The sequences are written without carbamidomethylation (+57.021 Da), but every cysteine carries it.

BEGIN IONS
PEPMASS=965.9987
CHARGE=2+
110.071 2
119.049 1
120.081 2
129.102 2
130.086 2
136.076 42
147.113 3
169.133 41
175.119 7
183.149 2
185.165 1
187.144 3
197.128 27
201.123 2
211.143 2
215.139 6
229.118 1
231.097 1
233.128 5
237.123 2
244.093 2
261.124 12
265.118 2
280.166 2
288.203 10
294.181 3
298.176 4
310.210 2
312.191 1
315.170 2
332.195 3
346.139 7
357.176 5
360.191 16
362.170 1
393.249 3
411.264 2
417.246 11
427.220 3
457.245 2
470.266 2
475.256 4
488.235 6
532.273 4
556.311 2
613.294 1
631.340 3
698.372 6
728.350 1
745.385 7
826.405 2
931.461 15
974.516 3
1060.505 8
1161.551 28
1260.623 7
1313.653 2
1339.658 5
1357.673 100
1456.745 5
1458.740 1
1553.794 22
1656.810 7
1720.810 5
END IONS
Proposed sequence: LTYPVPVTEWNVDELR (prob. 99%)
Modified residues: none | Elemental formula: C89H135N21O27 | Calculated mass: 1929.9836 Da | Intensity explained: 76% | Cleavages seen: 14 of 15 | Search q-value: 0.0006
Ion assignments:
  136.08 Y immonium
  175.12 y1
  187.14 a2
  197.13 b2-H2O
  201.12 internal VT
  215.14 b2
  231.10 internal TE
  233.13 internal YP-CO
  237.12 internal TY-CO
  261.12 internal YP
  265.12 internal TY
  280.17 internal PVT-H2O
  288.20 y2
  294.18 internal PVP
  298.18 internal PVT
  360.19 b3-H2O
  362.17 internal TYP
  393.25 internal PVPV
  417.25 y3
  427.22 internal PVTE
  457.25 b4-H2O
  475.26 b4
  532.27 y4
  556.31 b5-H2O
  613.29 internal PVTEW
  631.34 y5
  728.35 y6-NH3
  745.39 y6
  931.46 y7
  1060.51 y8
  1161.55 y9
  1260.62 y10
  1339.66 y11-H2O
  1357.67 y11
  1456.75 y12
  1553.79 y13

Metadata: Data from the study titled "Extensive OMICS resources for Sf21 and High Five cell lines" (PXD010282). Species listed for the study: Spodoptera frugiperda and Trichoplusia ni. Sample details: strain: Sf21; material: cells; extract: tryptic peptides, high pH reversed-phase prefractionated; method: MaxQuant Andromeda peak list, HCD FTMS. Digestion enzyme: trypsin. Fragments with a clear isotope pattern were recalculated as singly charged ions.